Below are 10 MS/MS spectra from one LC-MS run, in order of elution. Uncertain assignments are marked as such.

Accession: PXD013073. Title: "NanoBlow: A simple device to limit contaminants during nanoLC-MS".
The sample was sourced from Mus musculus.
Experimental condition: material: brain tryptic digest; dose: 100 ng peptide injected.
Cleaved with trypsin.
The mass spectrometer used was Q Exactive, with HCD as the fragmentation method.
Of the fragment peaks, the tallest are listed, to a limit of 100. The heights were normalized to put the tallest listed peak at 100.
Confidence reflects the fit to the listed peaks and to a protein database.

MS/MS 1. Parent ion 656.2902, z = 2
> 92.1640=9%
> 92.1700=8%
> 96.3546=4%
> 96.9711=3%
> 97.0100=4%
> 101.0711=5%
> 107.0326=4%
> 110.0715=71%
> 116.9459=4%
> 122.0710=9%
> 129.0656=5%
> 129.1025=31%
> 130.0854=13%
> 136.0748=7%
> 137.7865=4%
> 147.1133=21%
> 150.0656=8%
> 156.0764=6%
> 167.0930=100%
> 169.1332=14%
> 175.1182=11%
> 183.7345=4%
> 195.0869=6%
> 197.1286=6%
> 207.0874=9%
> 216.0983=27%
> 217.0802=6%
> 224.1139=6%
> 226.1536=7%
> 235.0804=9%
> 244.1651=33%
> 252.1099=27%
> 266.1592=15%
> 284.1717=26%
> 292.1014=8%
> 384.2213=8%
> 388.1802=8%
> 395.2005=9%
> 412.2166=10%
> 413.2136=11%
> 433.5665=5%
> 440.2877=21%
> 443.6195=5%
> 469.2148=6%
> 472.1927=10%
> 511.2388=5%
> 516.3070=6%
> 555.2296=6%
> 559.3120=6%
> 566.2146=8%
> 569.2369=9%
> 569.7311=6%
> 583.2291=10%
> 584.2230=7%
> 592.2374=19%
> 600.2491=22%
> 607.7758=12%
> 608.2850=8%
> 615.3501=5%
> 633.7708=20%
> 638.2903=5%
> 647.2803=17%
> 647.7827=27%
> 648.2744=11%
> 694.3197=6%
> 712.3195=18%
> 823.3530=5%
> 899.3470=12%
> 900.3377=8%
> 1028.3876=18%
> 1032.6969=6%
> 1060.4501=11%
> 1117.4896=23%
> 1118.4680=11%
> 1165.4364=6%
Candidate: H(cam)GGYQPSDEHK, 50% / (cam)-HGGYQPSDEHK, 25% / something unlisted, 25%
Matched peaks (top candidate):
ion	m/z
Imm-Q	101.0711
Imm-H	110.0715
y1-H2O	129.1025
y1-NH3	130.0854
Imm-Y	136.0748
y1	147.1133
a1	167.0930
a2	224.1139
b2	252.1099
y2-H2O	266.1592
y2	284.1717
y3-H2O	395.2005
y3	413.2136
b4	472.1927
internal PSDEH	566.2146
b10++	583.2291
b5	600.2491
precursor-H2O++	647.2803
precursor-NH3++	647.7827
y6-H2O	694.3197
y6	712.3195
y7-NH3	823.3530
b8	899.3470
b9	1028.3876
y9	1060.4501
y10	1117.4896

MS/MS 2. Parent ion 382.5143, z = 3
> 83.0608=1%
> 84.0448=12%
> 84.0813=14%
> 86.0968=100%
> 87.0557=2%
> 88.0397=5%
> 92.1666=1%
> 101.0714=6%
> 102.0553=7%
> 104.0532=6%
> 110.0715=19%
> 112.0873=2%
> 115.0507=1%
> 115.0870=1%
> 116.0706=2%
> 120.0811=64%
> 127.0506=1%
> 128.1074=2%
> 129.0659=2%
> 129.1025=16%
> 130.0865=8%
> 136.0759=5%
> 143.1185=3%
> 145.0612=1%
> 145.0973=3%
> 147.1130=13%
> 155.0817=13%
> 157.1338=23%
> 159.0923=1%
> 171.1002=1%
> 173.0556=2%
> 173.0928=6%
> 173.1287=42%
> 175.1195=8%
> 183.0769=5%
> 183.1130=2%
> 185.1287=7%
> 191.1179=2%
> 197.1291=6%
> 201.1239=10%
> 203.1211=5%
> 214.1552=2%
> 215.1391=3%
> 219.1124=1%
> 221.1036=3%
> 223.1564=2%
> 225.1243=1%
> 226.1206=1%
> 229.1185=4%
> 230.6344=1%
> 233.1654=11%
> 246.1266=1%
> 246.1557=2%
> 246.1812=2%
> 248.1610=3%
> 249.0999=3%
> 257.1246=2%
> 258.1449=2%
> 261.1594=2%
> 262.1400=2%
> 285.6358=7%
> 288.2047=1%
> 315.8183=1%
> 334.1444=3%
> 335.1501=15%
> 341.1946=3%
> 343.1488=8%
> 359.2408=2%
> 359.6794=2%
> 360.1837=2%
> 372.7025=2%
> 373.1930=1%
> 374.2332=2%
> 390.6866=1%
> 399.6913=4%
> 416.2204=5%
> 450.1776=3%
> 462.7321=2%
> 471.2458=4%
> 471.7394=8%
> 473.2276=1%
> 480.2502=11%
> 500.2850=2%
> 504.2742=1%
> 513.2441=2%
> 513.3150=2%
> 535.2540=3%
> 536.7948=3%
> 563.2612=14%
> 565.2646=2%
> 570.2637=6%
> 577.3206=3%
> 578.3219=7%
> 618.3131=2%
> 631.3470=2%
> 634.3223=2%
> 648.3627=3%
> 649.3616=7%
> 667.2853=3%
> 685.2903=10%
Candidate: EAFLN(deam)GGDGHK, 85% / something unlisted, 15%
Matched peaks:
ion	m/z
Imm-E-H2O	84.0448
Imm-K-NH3	84.0813
Imm-L/I	86.0968
internal GG-CO	87.0557
Imm-D	88.0397
a1	102.0553
Imm-H	110.0715
internal GG	115.0507
Imm-F	120.0811
y1-H2O	129.1025
y1-NH3	130.0865
internal N(deam)G-CO	145.0612
y1	147.1130
y3++	171.1002
internal N(deam)G	173.0556
a2	173.0928
b2-H2O	183.0769
internal AF-CO	191.1179
internal LN(deam)-CO	201.1239
internal AF	219.1124
internal LN(deam)	229.1185
internal FL-CO	233.1654
y5++	257.1246
internal FL	261.1594
y6++	285.6358
y9+++	315.8183
y7-H2O++	334.1444
y3	341.1946
y7++	343.1488
y8-H2O++	390.6866
y8++	399.6913
y9++	473.2276
y5	513.2441
y6	570.2637
y7-H2O	667.2853
y7	685.2903

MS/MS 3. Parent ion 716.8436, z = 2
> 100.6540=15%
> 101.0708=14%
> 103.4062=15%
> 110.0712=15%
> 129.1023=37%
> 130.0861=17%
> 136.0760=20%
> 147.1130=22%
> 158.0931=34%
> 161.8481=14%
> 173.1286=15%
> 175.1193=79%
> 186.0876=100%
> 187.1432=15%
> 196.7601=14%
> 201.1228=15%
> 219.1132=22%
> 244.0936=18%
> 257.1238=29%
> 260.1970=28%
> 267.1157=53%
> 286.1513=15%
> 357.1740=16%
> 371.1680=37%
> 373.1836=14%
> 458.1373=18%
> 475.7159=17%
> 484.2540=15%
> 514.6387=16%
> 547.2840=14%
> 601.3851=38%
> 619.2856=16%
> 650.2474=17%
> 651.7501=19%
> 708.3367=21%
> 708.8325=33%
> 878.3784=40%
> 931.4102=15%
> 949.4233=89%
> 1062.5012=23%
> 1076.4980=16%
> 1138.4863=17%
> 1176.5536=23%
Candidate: NAANIATDDERDK, 99%
Matched peaks:
ion	m/z
y1-H2O	129.1023
y1-NH3	130.0861
y1	147.1130
a2	158.0931
b2	186.0876
b3	257.1238
internal ER	286.1513
b4	371.1680
b5	484.2540
y4	547.2840
y7	878.3784
y8-H2O	931.4102
y8	949.4233
y9	1062.5012
y10	1176.5536

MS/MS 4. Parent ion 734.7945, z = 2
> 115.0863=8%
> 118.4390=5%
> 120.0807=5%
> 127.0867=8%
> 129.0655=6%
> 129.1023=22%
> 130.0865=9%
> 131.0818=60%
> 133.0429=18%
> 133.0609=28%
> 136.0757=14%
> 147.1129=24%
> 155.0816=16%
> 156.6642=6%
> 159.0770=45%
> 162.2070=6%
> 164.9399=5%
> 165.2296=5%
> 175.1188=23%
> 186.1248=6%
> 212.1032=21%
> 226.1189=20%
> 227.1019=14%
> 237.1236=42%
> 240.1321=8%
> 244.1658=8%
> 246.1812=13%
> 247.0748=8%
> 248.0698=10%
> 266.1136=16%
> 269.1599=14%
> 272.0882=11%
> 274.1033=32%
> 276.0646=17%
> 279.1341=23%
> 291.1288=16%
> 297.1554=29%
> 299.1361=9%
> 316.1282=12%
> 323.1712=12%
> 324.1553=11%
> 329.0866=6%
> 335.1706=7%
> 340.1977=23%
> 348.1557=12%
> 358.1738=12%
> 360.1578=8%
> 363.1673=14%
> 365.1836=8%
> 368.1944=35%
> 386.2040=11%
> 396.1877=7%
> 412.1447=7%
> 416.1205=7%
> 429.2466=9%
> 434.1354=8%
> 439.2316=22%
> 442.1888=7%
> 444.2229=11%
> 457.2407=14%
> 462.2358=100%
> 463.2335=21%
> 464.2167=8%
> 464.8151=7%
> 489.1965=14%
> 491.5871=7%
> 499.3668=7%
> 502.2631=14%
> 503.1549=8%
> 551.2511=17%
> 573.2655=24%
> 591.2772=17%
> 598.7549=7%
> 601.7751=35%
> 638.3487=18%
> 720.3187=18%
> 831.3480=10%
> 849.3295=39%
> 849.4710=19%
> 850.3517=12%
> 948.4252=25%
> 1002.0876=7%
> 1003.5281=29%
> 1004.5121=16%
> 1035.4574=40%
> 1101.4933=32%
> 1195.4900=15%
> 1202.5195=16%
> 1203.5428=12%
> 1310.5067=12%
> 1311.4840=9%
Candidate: SADC(cam)SVEEEPW(diox)K, 90%
Matched peaks:
ion	m/z
y1-H2O	129.1023
y1-NH3	130.0865
a2	131.0818
Imm-C(cam)	133.0429
y1	147.1129
b2	159.0770
b3	274.1033
y2-NH3	348.1557
y2	365.1836
b4-H2O	416.1205
b4	434.1354
y3-H2O	444.2229
y3	462.2358
b5-H2O	503.1549
y4-H2O	573.2655
y4	591.2772
y5	720.3187
y6-H2O	831.3480
y7	948.4252
y8	1035.4574
y9	1195.4900
y10	1310.5067

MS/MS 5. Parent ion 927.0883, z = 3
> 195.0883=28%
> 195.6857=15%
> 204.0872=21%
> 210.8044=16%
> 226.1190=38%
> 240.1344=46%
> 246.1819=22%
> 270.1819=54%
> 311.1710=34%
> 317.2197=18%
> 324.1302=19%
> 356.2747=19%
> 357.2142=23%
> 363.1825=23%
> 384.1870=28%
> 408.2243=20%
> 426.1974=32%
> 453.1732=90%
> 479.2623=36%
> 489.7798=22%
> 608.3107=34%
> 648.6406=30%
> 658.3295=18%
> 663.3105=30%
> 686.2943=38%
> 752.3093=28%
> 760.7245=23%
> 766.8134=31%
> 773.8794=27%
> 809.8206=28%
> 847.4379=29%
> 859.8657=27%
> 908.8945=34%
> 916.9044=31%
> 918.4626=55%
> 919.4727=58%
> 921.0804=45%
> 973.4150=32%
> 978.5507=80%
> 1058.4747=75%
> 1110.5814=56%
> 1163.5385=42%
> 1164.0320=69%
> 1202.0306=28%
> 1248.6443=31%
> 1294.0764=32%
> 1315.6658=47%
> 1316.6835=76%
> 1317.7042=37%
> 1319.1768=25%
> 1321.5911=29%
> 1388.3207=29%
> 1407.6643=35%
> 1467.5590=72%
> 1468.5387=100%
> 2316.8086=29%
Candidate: HGEEPLPSEEEHC(cam)SVVEVTEEEVK with an M+1 precursor, 90%
Matched peaks:
ion	m/z
b2	195.0883
y2	246.1819
b3	324.1302
y3-H2O	357.2142
b4	453.1732
b6	663.3105
b12++	686.2943
b14++	809.8206
b16++	908.8945
precursor-NH3+++	921.0804
b17++	973.4150
y18++	1058.4747
y20++	1163.5385
y20++ isotope	1164.0320
y12	1407.6643

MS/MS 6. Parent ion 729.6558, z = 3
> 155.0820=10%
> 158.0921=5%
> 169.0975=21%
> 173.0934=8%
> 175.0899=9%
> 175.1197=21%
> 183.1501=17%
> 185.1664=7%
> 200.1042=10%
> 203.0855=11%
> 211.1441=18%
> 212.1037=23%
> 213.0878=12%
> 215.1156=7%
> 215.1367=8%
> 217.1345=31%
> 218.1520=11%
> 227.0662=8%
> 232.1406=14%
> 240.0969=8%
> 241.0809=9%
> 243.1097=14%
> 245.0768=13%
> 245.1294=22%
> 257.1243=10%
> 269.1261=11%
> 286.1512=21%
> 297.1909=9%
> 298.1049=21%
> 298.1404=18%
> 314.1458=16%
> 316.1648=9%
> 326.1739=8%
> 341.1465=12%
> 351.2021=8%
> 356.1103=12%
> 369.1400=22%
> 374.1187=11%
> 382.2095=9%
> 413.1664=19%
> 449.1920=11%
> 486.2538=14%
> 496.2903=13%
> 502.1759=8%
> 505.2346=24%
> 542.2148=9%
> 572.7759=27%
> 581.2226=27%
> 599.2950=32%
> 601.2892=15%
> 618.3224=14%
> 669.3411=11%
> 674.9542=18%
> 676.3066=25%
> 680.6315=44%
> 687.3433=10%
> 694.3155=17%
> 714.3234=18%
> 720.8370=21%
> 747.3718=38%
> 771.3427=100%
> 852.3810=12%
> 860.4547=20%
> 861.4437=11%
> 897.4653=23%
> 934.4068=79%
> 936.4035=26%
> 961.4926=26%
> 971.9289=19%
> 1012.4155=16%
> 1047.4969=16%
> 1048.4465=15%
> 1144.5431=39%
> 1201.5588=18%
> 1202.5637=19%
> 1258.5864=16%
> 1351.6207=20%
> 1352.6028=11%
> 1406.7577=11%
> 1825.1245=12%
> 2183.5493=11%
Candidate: FPAEDEFPDLSSHNN(deam)HMAK, 65% / FPAEDEFPDLSSHN(deam)NHMAK, 15% / something unlisted, 20%
Matched peaks (top candidate):
ion	m/z
a2	217.1345
y2	218.1520
b2	245.1294
b3	316.1648
y4	486.2538
b5-H2O	542.2148
y5	601.2892
y12++	676.3066
y18+++	680.6315
y7	852.3810
y16++	936.4035
y17++	971.9289
b18-NH3++	1012.4155
b9	1048.4465
y12	1351.6207

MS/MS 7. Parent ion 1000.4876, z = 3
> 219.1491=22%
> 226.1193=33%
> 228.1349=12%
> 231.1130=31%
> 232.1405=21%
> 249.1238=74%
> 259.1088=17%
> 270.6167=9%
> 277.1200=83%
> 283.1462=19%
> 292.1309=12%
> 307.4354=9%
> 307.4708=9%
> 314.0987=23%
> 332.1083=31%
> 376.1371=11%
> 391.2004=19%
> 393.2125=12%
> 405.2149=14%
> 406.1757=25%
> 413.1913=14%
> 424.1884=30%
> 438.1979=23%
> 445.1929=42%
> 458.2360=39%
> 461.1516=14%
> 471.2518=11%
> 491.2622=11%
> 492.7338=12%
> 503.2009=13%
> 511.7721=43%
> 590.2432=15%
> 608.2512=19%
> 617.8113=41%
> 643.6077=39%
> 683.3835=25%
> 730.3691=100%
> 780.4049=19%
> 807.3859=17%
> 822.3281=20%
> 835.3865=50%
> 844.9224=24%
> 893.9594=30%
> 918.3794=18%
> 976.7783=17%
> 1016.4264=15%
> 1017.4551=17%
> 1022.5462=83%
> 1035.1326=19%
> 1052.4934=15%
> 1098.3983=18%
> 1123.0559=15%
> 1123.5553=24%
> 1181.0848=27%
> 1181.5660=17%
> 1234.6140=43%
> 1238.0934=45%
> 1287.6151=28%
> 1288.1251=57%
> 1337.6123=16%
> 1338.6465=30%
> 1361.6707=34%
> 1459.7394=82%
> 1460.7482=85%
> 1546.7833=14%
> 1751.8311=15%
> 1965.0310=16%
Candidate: no peptide assigned

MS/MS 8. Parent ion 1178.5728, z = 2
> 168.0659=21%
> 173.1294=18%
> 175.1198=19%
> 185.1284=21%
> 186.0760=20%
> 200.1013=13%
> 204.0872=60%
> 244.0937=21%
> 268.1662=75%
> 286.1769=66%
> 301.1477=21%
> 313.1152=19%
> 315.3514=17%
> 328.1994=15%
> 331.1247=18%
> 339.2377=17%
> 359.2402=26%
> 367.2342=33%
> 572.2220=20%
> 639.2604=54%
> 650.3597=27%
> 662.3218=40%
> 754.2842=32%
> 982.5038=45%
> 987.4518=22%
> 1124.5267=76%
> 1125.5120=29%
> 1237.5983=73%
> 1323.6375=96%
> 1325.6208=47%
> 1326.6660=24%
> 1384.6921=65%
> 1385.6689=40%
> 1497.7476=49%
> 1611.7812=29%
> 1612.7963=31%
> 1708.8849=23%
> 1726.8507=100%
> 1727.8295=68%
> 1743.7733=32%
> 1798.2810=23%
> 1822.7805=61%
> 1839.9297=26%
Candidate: SVNESLNN(deam)LFITEEDYQALR, 95%
Matched peaks:
ion	m/z
y1	175.1198
b3	301.1477
internal NES-H2O	313.1152
internal NES	331.1247
y3	359.2402
y5	650.3597
y9	1124.5267
y10	1237.5983
y11	1384.6921
y12	1497.7476
y13	1612.7963
y14	1726.8507
y15	1839.9297

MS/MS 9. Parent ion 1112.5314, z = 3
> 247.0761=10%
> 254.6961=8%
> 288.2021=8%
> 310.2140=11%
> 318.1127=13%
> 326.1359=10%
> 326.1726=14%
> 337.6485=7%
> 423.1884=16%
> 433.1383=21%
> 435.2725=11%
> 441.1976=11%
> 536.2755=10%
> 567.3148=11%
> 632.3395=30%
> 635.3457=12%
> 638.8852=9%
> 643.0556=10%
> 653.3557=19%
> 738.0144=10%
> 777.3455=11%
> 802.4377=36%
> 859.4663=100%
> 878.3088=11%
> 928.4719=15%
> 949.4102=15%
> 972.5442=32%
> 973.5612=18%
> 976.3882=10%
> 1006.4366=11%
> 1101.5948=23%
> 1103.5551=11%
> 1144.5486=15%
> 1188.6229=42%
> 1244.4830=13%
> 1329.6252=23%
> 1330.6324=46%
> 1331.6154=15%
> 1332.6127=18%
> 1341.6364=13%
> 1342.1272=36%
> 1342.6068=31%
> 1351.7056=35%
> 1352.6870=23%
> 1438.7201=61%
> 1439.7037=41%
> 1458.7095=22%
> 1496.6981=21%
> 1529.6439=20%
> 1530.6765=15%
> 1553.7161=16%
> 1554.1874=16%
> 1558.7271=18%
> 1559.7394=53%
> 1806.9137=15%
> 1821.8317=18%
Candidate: EVDPLVYNMSHEDPGNVSYSEIGGLSEQIR with an M+1 precursor, 45% / EVDPLVYNMSHEDPGN(deam)VSYSEIGGLSEQIR, 30% / EVDPLVYN(deam)MSHEDPGNVSYSEIGGLSEQIR, 10% / something unlisted, 15%
Matched peaks (top candidate):
ion	m/z
y2	288.2021
internal PLV	310.2140
b3-H2O	326.1359
internal DPL	326.1726
b4-H2O	423.1884
b4	441.1976
b5-H2O	536.2755
y5	632.3395
b6-H2O	635.3457
b6	653.3557
y7	802.4377
y8	859.4663
y9	972.5442
y10	1101.5948
y11	1188.6229
y24-H2O++	1332.6127
y12	1351.7056
y13	1438.7201
b13	1529.6439
y28++	1553.7161

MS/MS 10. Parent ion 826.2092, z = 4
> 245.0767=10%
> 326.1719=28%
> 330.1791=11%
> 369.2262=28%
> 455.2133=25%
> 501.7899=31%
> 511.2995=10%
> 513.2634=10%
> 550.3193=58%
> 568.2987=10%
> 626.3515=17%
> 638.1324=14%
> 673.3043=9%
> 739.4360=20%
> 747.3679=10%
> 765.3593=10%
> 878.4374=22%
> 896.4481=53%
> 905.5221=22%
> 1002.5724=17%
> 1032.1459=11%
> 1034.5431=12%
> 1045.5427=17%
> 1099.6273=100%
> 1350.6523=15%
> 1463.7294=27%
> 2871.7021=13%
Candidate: HGLSSVDSLPLDELPSTVQLLPPPTPVPAPAR with an M+1 precursor, 50% / HGLSSVDSLPLDELPSTVQ(deam)LLPPPTPVPAPAR, 10% / something unlisted, 40%
Matched peaks (top candidate):
ion	m/z
internal DE	245.0767
internal PLD	326.1719
internal PLDE	455.2133
y10++	501.7899
y5	511.2995
internal PSTVQ	513.2634
y11++	550.3193
internal PLDEL	568.2987
internal PSTVQL	626.3515
b8-H2O	765.3593
b9-H2O	878.4374
b9	896.4481
y9	905.5221
y10	1002.5724
y11	1099.6273
b13	1350.6523
b14	1463.7294